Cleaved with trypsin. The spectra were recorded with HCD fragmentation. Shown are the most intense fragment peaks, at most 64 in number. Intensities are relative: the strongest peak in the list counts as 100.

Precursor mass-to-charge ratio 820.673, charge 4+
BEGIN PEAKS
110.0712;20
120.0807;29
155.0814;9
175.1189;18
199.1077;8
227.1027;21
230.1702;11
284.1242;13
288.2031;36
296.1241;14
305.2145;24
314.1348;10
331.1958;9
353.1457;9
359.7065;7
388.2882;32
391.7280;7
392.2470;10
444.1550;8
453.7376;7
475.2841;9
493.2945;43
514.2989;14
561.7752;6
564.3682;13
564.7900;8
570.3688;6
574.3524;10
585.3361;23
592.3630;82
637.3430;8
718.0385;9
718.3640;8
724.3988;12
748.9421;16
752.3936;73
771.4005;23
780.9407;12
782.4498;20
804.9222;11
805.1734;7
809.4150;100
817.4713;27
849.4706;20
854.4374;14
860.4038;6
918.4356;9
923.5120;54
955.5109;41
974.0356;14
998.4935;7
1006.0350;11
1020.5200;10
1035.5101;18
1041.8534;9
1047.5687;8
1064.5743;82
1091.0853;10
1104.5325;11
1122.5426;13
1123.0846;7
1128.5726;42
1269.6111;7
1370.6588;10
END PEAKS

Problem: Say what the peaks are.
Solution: H immonium 110.07; F immonium 120.08; internal GP 155.08; y1 175.12; internal TP 199.11; internal PE 227.10; internal GPE 284.12; y2 288.20; internal PES-H2O 296.12; intact tag 305.21; internal PES 314.13; b1 392.25; internal C[Carbamidomethyl]GPE 444.16; b2-H2O 475.28; b2 493.29; y4 514.30; a3 564.37; y10(2+) 564.79; internal HK[TMTpro] 570.37; b3-H2O 574.35; y5 585.34; b3 592.36; y14(3+) 637.34; b14(3+) 718.04; a4 724.40; y11-CH4SO(2+) 748.94; b4 752.39; y7 771.40; y11(2+) 780.94; internal PDHK[TMTpro] 782.45; b5 809.42; y12-CH4SO(2+) 817.47; y12(2+) 849.47; y8-CH4SO 854.44; b13(2+) 860.40; y8 918.44; y14-CH4SO(2+) 923.51; y14(2+) 955.51; y15-CH4SO(2+) 974.04; y15(2+) 1006.04; b7 1035.51; y10-CH4SO 1064.57; y17-CH4SO(2+) 1091.09; b8-H2O 1104.53; b8 1122.54; y17(2+) 1123.08; y10 1128.57; b9 1269.61; b10 1370.66

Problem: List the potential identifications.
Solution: [TMTpro]-STVC[Carbamidomethyl]GPESFTPDHK[TMTpro]PLM[Oxidation]GEAPELR (confidence 0.99)

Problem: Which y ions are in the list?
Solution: y1, y2, y4, y5, y7, y8, y10, y11, y12, y14, y15 and y17.